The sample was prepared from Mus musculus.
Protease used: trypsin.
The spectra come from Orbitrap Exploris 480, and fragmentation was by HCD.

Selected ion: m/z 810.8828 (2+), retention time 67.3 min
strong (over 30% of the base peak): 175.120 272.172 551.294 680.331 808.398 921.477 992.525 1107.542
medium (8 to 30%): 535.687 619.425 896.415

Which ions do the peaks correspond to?
y(10) 1107.542, y(8) 921.477, y(7) 808.398, y(9) 992.525, y(5) 551.294, y(1) 175.120, y(6) 680.331

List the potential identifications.
EAANQDALQEAGTFR (near certain, 99%)

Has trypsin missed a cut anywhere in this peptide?
None present.

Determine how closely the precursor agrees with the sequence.
Taking 810.8843 as the calculated m/z, the error equals -1.8 ppm.

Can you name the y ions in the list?
y1, y5, y6, y7, y8, y9 and y10.

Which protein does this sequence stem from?
E3 ubiquitin-protein ligase RNF213 (Rnf213, E9Q555), residues 3553 to 3567.